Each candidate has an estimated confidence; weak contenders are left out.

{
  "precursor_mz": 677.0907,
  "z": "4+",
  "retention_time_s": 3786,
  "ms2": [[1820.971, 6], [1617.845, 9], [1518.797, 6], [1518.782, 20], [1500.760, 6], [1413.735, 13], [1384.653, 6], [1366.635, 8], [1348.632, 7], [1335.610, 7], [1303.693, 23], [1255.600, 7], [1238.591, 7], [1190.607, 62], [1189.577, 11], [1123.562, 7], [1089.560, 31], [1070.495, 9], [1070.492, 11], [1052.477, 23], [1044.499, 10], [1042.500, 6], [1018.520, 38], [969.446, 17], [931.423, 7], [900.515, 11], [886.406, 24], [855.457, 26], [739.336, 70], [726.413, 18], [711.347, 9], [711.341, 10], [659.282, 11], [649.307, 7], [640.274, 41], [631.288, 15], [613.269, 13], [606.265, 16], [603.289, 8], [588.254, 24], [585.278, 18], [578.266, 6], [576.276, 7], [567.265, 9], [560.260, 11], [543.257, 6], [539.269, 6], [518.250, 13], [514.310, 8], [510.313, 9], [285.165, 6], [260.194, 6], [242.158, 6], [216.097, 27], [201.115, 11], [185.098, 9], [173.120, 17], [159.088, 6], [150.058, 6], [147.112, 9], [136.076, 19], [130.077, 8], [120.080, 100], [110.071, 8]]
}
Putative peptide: AAAHSSDVFTTVSQITAYESEHLLK [99%]
Molecular formula: C119H185N31O41
Calculated mass: 2704.3344 Da
Precursor neutral mass: 2704.334 Da
Order taken from the database: A1-D7, S13-Q14, S20-L23
Peak identities:
ion	m/z
y1	147.11
y2	260.19
y6	726.41
y7	855.46
y8	1018.52
y9	1089.56
y10	1190.61
y11	1303.69
y13	1518.78
y14	1617.85
b7	640.27
b8	739.34
b9	886.41
y12-H2O	1413.74
y13-H2O	1500.76
b10-H2O	969.45
b11-H2O	1070.49
b12-H2O++	585.28
b14-H2O	1384.65
a8	711.34
int SQ	216.10
Imm-H	110.07
Imm-F	120.08
Imm-Y	136.08

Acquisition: Protein digestion was performed with trypsin.